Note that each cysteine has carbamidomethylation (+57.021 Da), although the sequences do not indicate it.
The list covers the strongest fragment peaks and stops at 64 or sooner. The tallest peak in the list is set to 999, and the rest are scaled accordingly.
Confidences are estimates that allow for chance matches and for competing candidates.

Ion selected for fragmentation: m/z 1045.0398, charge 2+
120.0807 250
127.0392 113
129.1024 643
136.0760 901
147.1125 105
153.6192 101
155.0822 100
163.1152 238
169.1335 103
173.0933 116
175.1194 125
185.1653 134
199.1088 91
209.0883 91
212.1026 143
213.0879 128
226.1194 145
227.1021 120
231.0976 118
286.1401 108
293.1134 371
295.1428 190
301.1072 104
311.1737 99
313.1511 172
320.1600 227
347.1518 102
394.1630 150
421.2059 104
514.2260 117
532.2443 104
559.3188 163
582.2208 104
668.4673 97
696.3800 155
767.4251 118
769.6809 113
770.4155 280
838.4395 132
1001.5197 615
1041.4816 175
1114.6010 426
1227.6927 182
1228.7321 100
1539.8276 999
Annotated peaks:
1539.8276,y15
136.0760,Imm-Y
129.1024,a2
1001.5197,y9
1114.6010,y10
293.1134,int. YE
770.4155,y15²⁺
320.1600,b3
1227.6927,y11
313.1511,int. TPGG
559.3188,y5
696.3800,y6
394.1630,int. YET
212.1026,int. PGG
213.0879,int. ET-H2O
175.1194,y1
231.0976,int. ET
767.4251,y7
532.2443,b5-H2O
155.0822,int. PG
199.1088,int. TP
Best match: GVYETPGGTILYAAHAALER - 99%
Calculated mass: 2088.0640 Da; Share of listed intensity explained: 67%; Bond coverage: 9 of 19; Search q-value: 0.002; Neutral mass: 2088.065 Da

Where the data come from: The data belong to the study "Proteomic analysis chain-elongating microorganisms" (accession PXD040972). Sample details: organism: Clostridium kluyveri-dominated enrichment culture; material: cell pellet; medium: mineral medium. Enzyme used for proteolysis: trypsin. Instrument and fragmentation method: Q Exactive, HCD.